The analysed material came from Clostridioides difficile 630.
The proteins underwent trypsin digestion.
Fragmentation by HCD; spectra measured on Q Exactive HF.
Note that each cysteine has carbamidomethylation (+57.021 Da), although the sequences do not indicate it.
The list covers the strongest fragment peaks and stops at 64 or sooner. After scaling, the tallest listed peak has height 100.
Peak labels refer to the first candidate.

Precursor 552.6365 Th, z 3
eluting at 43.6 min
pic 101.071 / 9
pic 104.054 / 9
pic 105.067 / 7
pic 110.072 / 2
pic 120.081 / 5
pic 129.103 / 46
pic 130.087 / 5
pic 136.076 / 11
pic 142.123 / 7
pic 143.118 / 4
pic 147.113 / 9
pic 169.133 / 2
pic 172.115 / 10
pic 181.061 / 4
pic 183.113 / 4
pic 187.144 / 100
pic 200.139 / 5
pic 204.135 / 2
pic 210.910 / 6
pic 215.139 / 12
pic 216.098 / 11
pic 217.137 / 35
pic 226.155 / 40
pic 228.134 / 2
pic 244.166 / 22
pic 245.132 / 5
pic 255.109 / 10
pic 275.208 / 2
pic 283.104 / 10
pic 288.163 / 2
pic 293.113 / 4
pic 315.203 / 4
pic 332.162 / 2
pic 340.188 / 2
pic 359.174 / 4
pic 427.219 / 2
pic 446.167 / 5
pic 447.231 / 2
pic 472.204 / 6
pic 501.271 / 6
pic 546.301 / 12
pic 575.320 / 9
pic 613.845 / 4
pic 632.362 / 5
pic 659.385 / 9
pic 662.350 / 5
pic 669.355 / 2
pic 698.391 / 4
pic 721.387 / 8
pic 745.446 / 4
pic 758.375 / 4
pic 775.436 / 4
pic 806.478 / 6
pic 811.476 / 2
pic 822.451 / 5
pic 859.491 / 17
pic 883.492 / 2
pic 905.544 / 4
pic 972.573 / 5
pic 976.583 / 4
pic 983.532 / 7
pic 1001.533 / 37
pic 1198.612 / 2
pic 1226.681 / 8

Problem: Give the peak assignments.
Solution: immonium Q = 101.071 | y1-H2O = 129.103 | y1-NH3 = 130.087 | immonium Y = 136.076 | y1 = 147.113 | a2 = 187.144 | b2 = 215.139 | internal-SQ = 216.098 | y2-H2O = 226.155 | y2 = 244.166 | y5²⁺ = 288.163 | y3 = 315.203 | internal-PYA = 332.162 | internal-PEL = 340.188 | internal-PELS = 427.219 | y9²⁺ = 501.271 | y5 = 575.320 | y11²⁺ = 613.845 | y6 = 662.350 | y12-NH3²⁺ = 669.355 | y13²⁺ = 721.387 | y7 = 775.436 | y9 = 1001.533 | y11 = 1226.681

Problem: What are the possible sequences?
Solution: {"TISQPKPELSPYAPK": "almost certain"}

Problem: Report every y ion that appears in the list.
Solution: y1, y2, y3, y5, y6, y7, y9, y11 and y13.

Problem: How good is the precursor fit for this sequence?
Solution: Calculation gives m/z 552.6383, hence an error of -3.2 ppm.

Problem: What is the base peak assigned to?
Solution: m/z 187.144 is assigned as a2, that is, the first 2 residues (TI), charge 1+, minus CO.

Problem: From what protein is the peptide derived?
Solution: Polyribonucleotide nucleotidyltransferase (pnp, Q18BI4), residues 542 to 556.